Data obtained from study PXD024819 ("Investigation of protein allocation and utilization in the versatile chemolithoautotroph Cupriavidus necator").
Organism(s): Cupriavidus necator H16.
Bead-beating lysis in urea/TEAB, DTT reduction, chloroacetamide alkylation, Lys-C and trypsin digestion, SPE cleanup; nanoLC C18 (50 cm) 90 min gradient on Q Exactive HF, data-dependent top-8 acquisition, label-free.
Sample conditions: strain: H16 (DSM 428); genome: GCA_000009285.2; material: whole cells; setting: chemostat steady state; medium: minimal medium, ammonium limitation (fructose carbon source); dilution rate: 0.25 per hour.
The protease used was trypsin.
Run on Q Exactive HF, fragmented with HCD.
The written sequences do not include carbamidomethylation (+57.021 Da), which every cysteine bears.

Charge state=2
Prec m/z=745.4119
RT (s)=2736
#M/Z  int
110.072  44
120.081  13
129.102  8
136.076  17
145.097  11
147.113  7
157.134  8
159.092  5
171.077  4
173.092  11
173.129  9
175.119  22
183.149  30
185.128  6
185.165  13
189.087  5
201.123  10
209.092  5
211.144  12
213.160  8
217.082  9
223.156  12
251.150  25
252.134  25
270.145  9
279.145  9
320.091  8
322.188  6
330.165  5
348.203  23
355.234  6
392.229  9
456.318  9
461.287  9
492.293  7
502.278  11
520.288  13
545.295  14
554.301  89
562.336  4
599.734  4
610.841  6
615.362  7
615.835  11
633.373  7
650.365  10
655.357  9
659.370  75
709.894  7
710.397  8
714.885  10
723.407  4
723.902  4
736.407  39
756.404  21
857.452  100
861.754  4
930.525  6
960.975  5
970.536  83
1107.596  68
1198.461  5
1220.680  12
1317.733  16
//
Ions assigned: 175.119 = y1 | 322.188 = y2 | 655.357 = y5 | 756.404 = y6 | 857.452 = y7 | 970.536 = y8 | 1107.596 = y9 | 554.301 = y9²⁺ | 1220.680 = y10 | 610.841 = y10²⁺ | 1317.733 = y11 | 659.370 = y11²⁺ | 709.894 = y12²⁺ | 173.092 = b2 | 270.145 = b3 | 520.288 = b5 | 633.373 = b6 | 545.295 = y9-H2O²⁺ | 650.365 = y11-H2O²⁺ | 252.134 = b3-H2O | 502.278 = b5-H2O | 615.362 = b6-H2O | 145.097 = a2 | 492.293 = a5 | 736.407 = precursor-H2O²⁺ | 171.077 = int(TS-H2O) | 183.149 = int(PI-CO) | 189.087 = int(TS) | 211.144 = int(PI) | 223.156 = int(IH-CO) | 251.150 = int(IH) | 348.203 = int(PIH) | 461.287 = int(PIHL) | 562.336 = int(PIHLT) | 110.072 = immonium H | 120.081 = immonium F | 710.397 = y12²⁺+i
Rank 1: ATPIHLTTSFVFR
Estimated confidence: 0.99
Chemical formula: C70H108N18O18; Error: +0.2 ppm; Backbone bonds with an ion: 10 of 12; Protein: O-Acetylhomoserine sulfhydrylase (metY1, Q0KC18); Observed mass: 1488.809 Da; Residues whose order the peaks leave open: S9-V11